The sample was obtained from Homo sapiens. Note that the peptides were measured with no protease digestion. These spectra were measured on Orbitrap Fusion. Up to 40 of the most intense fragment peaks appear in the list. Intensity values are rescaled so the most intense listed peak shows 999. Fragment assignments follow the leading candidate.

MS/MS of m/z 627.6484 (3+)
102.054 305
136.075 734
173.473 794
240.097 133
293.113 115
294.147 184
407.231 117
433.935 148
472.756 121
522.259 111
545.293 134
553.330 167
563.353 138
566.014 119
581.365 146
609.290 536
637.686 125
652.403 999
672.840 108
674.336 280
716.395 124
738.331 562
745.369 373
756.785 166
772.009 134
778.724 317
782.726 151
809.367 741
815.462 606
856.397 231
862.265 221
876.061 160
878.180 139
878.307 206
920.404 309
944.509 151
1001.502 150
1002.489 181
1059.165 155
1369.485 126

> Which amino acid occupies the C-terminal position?
Lysine, K.

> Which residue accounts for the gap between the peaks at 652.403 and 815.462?
That is a gap of 163.059, so it matches tyrosine (Y) (residue mass 163.063).

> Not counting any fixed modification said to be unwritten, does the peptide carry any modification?
Yes, modified as follows: oxidation on M16.

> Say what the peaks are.
294.15 y2 +M(ox)K | 407.23 y3 +I | 522.26 y4 +D | 609.29 y5 +S | 738.33 y6 +E | 809.37 y7 +A | 581.37 b6 | 652.40 b7 +A | 815.46 b8 +Y | 944.51 b9 +E | 545.29 y5-64 | 674.34 y6-64 | 745.37 y7-64 | 920.40 y8-17 | 563.35 b6-18 | 293.11 internal YE | 553.33 internal PAISLA | 102.05 imm. E | 136.08 imm. Y

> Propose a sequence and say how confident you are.
VPAISLAYEQAESDIM(ox)K
Confidence in the match: 99%

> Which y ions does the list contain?
y2, y3, y4, y5, y6 and y7.